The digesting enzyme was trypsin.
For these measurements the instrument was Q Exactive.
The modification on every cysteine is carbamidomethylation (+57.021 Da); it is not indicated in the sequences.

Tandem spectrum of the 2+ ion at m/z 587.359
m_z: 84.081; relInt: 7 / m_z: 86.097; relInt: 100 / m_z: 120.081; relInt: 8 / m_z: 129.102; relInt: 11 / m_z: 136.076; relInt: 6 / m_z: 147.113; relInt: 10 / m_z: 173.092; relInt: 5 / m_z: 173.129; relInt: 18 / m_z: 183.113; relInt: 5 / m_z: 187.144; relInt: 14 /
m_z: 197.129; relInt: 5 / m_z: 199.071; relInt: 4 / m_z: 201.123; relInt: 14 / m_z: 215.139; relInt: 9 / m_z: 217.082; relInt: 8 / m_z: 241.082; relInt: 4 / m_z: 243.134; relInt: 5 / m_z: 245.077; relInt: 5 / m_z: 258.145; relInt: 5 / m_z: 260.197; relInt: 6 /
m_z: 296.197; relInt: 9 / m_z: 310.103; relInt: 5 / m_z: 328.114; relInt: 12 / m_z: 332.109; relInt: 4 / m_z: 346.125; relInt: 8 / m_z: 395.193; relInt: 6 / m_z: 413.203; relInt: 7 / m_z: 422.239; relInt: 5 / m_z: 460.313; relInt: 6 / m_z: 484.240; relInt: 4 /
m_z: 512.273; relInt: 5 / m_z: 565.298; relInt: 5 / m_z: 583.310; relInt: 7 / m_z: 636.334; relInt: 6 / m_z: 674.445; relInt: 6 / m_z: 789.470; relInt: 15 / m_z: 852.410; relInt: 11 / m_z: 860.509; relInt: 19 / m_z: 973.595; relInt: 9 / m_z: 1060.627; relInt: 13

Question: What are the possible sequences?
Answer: {"ISLADTLTVIK": "high"}

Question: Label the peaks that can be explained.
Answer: 84.081 = immonium K-NH3, 86.097 = immonium L/I, 129.102 = y1-H2O, 147.113 = y1, 173.129 = a2, 183.113 = b2-H2O, 187.144 = int TL-CO, 197.129 = int TL-H2O, 199.071 = int DT-H2O, 201.123 = b2, 215.139 = int TL, 217.082 = int DT, 260.197 = y2, 296.197 = b3-H2O, 460.313 = y4, 583.310 = b6-H2O, 674.445 = y6, 789.470 = y7, 860.509 = y8, 973.595 = y9, 1060.627 = y10